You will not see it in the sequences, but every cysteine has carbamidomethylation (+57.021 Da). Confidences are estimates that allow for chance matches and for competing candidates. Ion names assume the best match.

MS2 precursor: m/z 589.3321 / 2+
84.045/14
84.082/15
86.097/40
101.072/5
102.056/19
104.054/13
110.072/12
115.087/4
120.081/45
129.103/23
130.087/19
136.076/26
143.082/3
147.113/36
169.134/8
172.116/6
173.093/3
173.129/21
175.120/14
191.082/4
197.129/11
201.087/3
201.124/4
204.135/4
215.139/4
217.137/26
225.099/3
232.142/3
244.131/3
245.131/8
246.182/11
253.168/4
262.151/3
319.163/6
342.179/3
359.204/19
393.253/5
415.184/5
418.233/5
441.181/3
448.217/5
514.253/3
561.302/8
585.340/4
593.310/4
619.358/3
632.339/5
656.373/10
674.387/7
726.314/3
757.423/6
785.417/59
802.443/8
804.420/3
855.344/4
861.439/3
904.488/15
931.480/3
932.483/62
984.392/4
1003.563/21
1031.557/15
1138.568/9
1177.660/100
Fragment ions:
* 147.113 = y1 +K
* 246.182 = y2 +V
* 393.253 = y3 +F
* 585.340 = b5
* 656.373 = b6 +A
* 785.417 = b7 +E
* 932.483 = b8 +F
* 1031.557 = b9 +V
* 129.103 = y1-18
* 130.087 = y1-17
* 253.168 = b2-17
* 757.423 = a7
* 904.488 = a8
* 1003.563 = a9
* 1177.660 = precursor
* 84.045 = imm E-18
* 84.082 = imm K-17
* 86.097 = imm L/I
* 102.056 = imm E
* 120.081 = imm F
Match: LRDSLAEFVK
Match confidence: very high, 99%
Modifications: none
Formula: C53H88N14O16
Calculated monoisotopic mass: 1176.6503 Da
Precursor mass error: -0.5 ppm
Matched intensity: 63%
From protein: Nucleoid-associated protein Lsr2 (lsr2, A0ABY3Z2Z2)
Position in protein: 48-57
Species: Streptomyces rimosus
Observed mass: 1176.650 Da
Order not fixed by the main ion series: L1-L5

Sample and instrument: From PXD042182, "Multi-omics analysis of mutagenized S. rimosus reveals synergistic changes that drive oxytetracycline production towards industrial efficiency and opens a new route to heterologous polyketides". This sample is of Streptomyces rimosus subsp. rimosus origin. Experimental condition: material: cells. Digestion of the proteins employed trypsin. The mass spectrometer was Q Exactive HF. The peak lists were processed by MaxQuant, which moves fragments of known charge to their 1+ m/z.